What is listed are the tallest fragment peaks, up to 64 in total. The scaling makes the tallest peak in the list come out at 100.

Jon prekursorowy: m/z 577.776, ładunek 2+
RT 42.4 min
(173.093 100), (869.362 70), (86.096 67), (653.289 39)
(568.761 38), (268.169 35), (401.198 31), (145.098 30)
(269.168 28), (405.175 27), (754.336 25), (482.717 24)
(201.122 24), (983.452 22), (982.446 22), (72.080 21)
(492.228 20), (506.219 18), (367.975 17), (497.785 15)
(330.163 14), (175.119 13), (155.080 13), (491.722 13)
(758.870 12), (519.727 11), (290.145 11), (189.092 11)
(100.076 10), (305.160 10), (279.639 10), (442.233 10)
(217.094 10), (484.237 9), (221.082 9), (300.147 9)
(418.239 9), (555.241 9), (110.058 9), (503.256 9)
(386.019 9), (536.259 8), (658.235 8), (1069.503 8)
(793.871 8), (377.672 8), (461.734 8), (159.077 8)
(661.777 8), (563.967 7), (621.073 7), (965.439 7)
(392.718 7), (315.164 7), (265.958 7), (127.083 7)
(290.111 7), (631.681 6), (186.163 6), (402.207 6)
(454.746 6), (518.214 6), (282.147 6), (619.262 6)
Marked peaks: 173.093 b2+; 869.362 y7+; 86.096 imm L/I; 653.289 y5+; 568.761 prec-H2O++; 268.169 b3-H2O+; 401.198 b4+; 145.098 a2+; 405.175 y3+; 754.336 y6+; 482.717 y8-H2O++; 983.452 y8+ M+1; 982.446 y8+; 506.219 y4+; 330.163 int TLD; 175.119 y1+; 155.080 b2-H2O+; 491.722 y8++; 290.145 y2+; 484.237 b5-H2O+; 377.672 y6++
Candidate: ATLDTFTDDR
Confidence in the match: 90%
Other candidates: none close
Molecular formula: C48H75N13O20 | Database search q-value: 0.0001 | Source protein: Phosphoglucomutase (pmm, I3R131) | Position in protein: 13-22 | Protein's organism: Haloferax mediterranei | Neutral mass: 1153.537 Da | Residues whose order the peaks leave open: A1-T2

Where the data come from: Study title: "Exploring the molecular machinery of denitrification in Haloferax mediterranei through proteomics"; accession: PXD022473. In terms of species, the sample is from Haloferax mediterranei ATCC 33500. Conditions of this sample: strain: R-4 (ATCC 33500); material: membrane fraction (detergent micelles); genotype: wild type; treatment: anaerobic with 50 mM nitrate (denitrifying); time: 6 days anaerobic incubation; medium: 20% salt water with 0.5% yeast extract; extract: Triton X-100 solubilised membrane proteins; method: reversed-phase peptide LC, positive ESI QTOF, Auto MS/MS. Digestion was done with trypsin. Fragmentation used: CID.